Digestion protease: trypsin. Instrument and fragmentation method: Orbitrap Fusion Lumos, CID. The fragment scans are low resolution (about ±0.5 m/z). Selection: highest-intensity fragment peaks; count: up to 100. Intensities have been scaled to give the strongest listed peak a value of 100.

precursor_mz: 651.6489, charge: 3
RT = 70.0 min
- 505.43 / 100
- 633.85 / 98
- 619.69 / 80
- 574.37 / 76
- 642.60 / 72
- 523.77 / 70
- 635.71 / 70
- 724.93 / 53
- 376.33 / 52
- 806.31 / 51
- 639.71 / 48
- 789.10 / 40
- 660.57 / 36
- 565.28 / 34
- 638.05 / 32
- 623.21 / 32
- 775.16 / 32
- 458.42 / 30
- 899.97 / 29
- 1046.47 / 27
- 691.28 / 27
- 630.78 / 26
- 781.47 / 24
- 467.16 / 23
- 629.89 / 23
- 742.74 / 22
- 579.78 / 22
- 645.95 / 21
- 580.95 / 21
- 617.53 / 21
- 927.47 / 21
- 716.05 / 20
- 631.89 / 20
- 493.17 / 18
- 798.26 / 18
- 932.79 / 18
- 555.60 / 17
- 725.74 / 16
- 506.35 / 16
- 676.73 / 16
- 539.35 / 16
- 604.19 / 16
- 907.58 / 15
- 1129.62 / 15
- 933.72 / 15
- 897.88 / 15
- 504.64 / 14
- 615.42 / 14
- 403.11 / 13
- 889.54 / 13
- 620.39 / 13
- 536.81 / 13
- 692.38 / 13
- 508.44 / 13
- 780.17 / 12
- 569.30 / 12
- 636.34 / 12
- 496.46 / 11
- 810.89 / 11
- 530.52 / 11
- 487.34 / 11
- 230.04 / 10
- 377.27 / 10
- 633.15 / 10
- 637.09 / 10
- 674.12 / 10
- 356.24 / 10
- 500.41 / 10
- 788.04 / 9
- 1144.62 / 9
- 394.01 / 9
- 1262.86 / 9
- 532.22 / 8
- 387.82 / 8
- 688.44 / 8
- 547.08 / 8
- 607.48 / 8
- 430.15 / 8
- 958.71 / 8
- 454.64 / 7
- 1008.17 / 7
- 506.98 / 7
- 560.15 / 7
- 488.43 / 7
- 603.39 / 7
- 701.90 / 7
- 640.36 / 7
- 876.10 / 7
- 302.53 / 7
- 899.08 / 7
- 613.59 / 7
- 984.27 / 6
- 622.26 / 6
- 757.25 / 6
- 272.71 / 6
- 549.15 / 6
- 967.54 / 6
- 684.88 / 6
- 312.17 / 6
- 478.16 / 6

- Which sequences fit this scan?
  (tmt)-DDDAETGLTDGEEK(tmt)
Assignment confidence: 99%
Other candidates: nothing close

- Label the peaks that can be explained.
  505.43: y2
574.37: b9++
523.77: b8++
724.93: b12++
376.33: y1
806.31: y5
789.10: b13++
660.57: b11++
565.28: b9-H2O++
775.16: b5
1046.47: b8
691.28: y4
467.16: b7++
506.35: y2 M+1
539.35: y8++
907.58: y6
692.38: y4 M+1
487.34: y2-H2O
377.27: y1 M+1
547.08: a3
757.25: b5-H2O

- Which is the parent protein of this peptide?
  Synaptotagmin-1 (Syt1, P46096), residues 120 to 133.

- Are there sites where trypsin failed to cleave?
  No missed cleavages.

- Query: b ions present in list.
  b5, b7, b8, b9, b11, b12 and b13.